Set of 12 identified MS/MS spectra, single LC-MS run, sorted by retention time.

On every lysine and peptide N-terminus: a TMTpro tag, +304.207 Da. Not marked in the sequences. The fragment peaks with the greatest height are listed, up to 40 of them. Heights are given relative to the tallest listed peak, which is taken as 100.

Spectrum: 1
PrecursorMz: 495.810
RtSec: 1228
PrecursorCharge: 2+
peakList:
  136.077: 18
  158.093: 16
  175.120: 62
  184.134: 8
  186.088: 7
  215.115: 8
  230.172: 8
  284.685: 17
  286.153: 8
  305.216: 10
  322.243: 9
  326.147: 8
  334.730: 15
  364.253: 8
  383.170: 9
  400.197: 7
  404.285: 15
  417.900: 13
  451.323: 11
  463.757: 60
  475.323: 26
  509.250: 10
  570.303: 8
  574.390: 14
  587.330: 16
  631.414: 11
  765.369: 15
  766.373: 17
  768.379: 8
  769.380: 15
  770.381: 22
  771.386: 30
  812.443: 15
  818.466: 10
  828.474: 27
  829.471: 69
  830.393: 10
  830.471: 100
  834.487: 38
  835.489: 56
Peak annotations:
y1 +R: 175.12
y6: 587.33
b1 +V: 404.29
b2 +A: 475.32
b3 +V: 574.39
b4 +G: 631.41
y1-17: 158.09
y2-17: 286.15
y4-17: 400.20
y6-17: 570.30
whole tag: 305.22
Shortlist:
- VAVGGQR [98%]
Intensity explained: 23% | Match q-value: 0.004

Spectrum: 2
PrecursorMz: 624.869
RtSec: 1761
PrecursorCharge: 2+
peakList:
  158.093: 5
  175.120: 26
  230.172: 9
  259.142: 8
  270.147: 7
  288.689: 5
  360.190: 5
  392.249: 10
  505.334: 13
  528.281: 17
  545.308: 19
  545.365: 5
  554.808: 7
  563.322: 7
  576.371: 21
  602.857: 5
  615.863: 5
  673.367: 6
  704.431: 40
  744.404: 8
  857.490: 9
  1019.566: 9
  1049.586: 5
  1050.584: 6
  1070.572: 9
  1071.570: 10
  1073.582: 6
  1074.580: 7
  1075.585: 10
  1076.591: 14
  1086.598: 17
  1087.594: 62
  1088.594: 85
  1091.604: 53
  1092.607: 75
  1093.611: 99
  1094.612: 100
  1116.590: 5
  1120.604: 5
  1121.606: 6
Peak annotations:
y1 +R: 175.12
y5: 545.31
y6 +Q: 673.37
y7 +A: 744.40
y8 +L: 857.49
b1 +S: 392.25
b2 +L: 505.33
b3 +A: 576.37
b4 +Q: 704.43
y1-17: 158.09
y2-17: 259.14
y3-17: 360.19
y5-17: 528.28
parent-18^2: 615.86
PAT internal: 270.15
Shortlist:
- SLAQPATTR [99%]
Intensity explained: 24% | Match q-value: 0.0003

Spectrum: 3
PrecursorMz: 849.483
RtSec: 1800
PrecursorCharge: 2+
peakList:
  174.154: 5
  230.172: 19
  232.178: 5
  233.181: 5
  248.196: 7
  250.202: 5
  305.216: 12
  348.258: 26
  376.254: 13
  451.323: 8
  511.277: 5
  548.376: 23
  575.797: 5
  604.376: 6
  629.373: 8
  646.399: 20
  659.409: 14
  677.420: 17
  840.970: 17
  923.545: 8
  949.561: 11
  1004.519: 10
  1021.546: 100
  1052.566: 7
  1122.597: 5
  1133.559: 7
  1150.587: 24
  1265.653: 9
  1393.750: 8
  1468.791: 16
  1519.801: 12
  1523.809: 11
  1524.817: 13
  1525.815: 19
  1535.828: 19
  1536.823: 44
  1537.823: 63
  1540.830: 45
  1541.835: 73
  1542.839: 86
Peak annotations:
y1 +K: 451.32
y2 +P: 548.38
y3 +E: 677.42
y6 +PYD: 1052.57
b1 +A: 376.25
b3 +NR: 646.40
b6 +PYD: 1021.55
b6^2: 511.28
b7 +E: 1150.59
b7^2: 575.80
y3-18: 659.41
b3-17: 629.37
b6-17: 1004.52
b7-17: 1133.56
a1: 348.26
a7: 1122.60
parent-17^2: 840.97
whole tag: 305.22
Shortlist:
- ANRPYDEPK [99%]
Intensity explained: 40% | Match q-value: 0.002

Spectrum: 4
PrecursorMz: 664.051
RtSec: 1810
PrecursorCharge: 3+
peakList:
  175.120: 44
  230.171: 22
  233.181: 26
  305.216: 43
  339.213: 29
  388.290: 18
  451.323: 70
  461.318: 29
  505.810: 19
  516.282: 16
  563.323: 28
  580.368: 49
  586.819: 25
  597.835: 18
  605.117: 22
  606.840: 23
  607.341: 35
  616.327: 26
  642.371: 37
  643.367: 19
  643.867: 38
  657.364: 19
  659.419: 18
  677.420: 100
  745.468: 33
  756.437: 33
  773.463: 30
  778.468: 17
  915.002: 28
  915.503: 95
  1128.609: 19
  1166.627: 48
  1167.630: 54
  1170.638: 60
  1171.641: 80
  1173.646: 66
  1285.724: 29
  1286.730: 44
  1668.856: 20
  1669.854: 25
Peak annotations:
y1 +K: 451.32
y2 +E: 580.37
y3 +P: 677.42
y3^2: 339.21
y4 +T: 778.47
b1 +R: 461.32
b4 +PSQ: 773.46
b8^2: 563.32
b9^2 +S: 606.84
b10^2 +T: 657.36
b4-17: 756.44
b9-18^2: 597.84
a4: 745.47
whole tag: 305.22
Shortlist:
- RPSQPPASSTPEK [99%]
Intensity explained: 36% | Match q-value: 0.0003

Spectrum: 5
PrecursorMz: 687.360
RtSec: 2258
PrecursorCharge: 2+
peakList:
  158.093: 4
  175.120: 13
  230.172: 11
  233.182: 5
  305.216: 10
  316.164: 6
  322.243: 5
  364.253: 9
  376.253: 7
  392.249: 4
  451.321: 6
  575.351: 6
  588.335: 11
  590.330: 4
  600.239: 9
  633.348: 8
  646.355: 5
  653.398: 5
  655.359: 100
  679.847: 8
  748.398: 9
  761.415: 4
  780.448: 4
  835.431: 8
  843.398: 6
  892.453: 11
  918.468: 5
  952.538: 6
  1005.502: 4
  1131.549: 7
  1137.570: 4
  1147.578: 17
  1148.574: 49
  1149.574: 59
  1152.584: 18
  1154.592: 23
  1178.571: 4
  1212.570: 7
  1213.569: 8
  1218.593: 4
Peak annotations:
y1 +R: 175.12
y6: 590.33
y8 +AS: 748.40
y9 +S: 835.43
b1 +S: 392.25
y1-17: 158.09
y3-17: 316.16
y10-64: 918.47
a1: 364.25
parent-64^2: 655.36
whole tag: 305.22
Shortlist:
- SM[Oxidation]SASSGLSAR [90%]
Intensity explained: 35% | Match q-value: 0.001

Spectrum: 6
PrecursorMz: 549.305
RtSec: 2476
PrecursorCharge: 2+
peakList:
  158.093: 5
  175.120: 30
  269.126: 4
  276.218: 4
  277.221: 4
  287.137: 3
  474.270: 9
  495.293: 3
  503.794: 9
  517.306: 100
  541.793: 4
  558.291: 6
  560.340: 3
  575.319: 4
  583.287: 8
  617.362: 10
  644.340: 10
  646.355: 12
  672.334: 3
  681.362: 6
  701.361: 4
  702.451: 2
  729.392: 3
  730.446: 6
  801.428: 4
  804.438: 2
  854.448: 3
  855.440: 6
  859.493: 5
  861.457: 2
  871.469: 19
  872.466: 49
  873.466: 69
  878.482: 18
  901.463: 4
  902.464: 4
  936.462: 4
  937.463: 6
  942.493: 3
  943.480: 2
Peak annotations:
y1 +R: 175.12
y4 +GLE: 474.27
y5 +T: 575.32
y6 +A: 646.36
b4: 681.36
y1-17: 158.09
y2-17: 287.14
y5-17: 558.29
b3-64: 560.34
b4-64: 617.36
b5-64: 730.45
b6-64: 859.49
a2: 495.29
parent-64^2: 517.31
Shortlist:
- M[Oxidation]ATGLER [99%]
Intensity explained: 44% | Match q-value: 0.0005

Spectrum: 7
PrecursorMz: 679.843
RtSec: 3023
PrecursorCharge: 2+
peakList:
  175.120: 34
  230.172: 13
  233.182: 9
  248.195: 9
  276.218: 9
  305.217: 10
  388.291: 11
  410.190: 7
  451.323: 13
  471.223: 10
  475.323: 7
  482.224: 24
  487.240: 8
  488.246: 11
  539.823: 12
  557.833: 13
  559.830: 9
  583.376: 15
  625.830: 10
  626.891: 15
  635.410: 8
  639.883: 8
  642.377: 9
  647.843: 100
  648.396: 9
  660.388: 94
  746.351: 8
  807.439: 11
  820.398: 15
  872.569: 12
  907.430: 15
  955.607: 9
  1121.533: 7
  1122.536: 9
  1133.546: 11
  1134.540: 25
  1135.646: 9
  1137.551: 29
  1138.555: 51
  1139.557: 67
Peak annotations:
y1 +R: 175.12
y4 +PSE: 488.25
y7 +QGF: 820.40
y8 +S: 907.43
y4-17: 471.22
parent-64^2: 647.84
whole tag: 305.22
Shortlist:
- M[Oxidation]SQGFPSER [90%]
Intensity explained: 26% | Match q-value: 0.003

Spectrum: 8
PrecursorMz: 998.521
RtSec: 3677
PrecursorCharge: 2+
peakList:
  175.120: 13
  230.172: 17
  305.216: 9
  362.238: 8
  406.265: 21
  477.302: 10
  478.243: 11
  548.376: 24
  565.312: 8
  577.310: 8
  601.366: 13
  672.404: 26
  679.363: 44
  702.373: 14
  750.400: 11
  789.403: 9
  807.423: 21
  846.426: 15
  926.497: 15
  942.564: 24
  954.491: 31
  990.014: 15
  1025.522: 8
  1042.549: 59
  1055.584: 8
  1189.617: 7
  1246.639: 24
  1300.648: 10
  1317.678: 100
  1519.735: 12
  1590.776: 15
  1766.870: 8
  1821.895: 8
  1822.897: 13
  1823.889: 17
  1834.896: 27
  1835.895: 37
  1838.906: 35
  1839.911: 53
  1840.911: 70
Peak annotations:
y1 +R: 175.12
y4 +VQY: 565.31
y5 +H: 702.37
y6 +S: 789.40
y7 +G: 846.43
y9 +PV: 1042.55
y10 +F: 1189.62
y11 +G: 1246.64
y12 +A: 1317.68
y14 +SD: 1519.74
y15 +A: 1590.78
b1 +T: 406.27
b2 +A: 477.30
b4 +SD: 679.36
b5 +A: 750.40
b6 +G: 807.42
b7 +F: 954.49
y9-17: 1025.52
y12-17: 1300.65
a7: 926.50
parent-17^2: 990.01
PVGSH internal: 478.24
PVGSHV internal: 577.31
whole tag: 305.22
Shortlist:
- TASDAGFPVGSHVQYR [99%]
Intensity explained: 56% | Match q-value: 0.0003
Probable second peptide in the scan: GPAAAPGAASPPAEPK [z=2] - y2 548.38, b4 601.37, b5 672.40, y6 942.56, b10 1055.58

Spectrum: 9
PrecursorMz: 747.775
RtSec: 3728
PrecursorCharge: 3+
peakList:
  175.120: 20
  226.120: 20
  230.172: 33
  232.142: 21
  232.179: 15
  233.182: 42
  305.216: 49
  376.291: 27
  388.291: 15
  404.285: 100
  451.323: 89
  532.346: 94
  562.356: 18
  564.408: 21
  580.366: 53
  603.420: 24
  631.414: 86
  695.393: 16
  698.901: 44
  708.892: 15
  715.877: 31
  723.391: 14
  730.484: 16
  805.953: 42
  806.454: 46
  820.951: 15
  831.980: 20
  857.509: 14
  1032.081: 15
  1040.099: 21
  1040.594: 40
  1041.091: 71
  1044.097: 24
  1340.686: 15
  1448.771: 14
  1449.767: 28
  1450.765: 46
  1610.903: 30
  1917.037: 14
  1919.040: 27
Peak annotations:
y1 +K: 451.32
y2 +E: 580.37
y3 +D: 695.39
y8: 1610.90
y8^2: 805.95
b1 +V: 404.29
b2 +Q: 532.35
b3 +V: 631.41
b5 +PE: 857.51
y2-18: 562.36
a1: 376.29
a3: 603.42
whole tag: 305.22
y8^2 iso1: 806.45
Shortlist:
- VQVPEEQKDEK [99%]
Intensity explained: 51% | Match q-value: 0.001

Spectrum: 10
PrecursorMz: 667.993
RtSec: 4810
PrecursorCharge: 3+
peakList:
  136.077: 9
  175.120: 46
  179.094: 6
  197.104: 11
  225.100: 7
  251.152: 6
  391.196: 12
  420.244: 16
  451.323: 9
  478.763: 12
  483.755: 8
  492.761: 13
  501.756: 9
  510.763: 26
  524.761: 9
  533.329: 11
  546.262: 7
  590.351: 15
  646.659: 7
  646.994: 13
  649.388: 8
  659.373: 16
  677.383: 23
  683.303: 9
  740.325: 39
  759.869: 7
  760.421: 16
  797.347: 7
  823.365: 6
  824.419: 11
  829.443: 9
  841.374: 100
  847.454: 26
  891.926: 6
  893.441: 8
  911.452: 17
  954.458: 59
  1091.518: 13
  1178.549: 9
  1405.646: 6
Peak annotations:
y1 +R: 175.12
y3 +TD: 391.20
y5 +YE: 683.30
y6 +G: 740.33
y7 +T: 841.37
y8 +L: 954.46
y9 +H: 1091.52
y9^2: 546.26
y10 +S: 1178.55
b1 +D: 420.24
b2 +L: 533.33
b3 +G: 590.35
b4 +S: 677.38
b5 +M[Oxidation]: 824.42
b6 +S: 911.45
b7^2 +H: 524.76
y7-18: 823.37
y13-64: 1405.65
b4-18: 659.37
b5-64: 760.42
b6-64: 847.45
b6-18: 893.44
a4: 649.39
parent-64^3: 646.66
SH-28 internal: 197.10
SH internal: 225.10
HL internal: 251.15
immonium Y: 136.08
parent-64^3 iso1: 646.99
Shortlist:
- DLGSM[Oxidation]SHLTGYETDR [99%]
Intensity explained: 83% | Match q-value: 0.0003

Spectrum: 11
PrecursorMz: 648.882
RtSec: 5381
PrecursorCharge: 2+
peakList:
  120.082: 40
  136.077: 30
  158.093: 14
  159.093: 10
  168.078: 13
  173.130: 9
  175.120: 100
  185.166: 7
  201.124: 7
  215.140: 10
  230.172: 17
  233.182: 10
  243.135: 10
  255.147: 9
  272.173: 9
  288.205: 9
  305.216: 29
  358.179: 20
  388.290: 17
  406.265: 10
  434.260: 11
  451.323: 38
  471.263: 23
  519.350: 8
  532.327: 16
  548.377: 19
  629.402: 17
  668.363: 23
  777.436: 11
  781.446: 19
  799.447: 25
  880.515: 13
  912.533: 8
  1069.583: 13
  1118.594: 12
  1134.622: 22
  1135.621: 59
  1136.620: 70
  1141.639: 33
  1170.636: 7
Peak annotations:
y1 +R: 175.12
y5: 629.40
b3 +YAE: 668.36
b4 +L: 781.45
b5 +V: 880.52
y1-17: 158.09
immonium Y: 136.08
whole tag: 305.22
Shortlist:
- YAELVLER [95%]
Intensity explained: 30% | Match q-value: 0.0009

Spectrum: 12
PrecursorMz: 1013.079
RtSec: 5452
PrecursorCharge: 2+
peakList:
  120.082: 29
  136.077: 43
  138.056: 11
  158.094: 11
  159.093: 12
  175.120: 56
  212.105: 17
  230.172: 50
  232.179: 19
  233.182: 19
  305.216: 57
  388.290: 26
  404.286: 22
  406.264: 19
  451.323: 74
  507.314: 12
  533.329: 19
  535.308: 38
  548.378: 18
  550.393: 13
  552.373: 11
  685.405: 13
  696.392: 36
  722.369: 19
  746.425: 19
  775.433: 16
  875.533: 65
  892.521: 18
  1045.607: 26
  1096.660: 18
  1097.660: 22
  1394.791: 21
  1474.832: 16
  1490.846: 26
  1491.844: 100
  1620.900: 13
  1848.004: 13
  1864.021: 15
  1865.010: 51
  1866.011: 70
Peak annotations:
y1 +R: 175.12
y6: 685.41
y10: 1096.66
y14: 1490.85
b1 +T: 406.26
b2 +E: 535.31
y1-17: 158.09
a2: 507.31
whole tag: 305.22
y10 iso1: 1097.66
Shortlist:
- TEPPAEGLLQPVNLSR [90%]
Intensity explained: 24% | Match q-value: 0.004

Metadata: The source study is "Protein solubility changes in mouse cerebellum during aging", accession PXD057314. Taxonomy: Mus musculus. The study examines how protein solubility in mouse cerebellum changes with age, profiling soluble and insoluble (insolubilome) tissue fractions. Samples were pooled in one 18-plex TMT set, and each run is one basic pH reverse phase fraction of that pooled mix. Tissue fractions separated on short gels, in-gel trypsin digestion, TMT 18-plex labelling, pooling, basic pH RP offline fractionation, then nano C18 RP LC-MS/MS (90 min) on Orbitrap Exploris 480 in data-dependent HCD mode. Digestion enzyme: trypsin. The peptide ions were fragmented by HCD; the mass spectrometer was Orbitrap Exploris 480.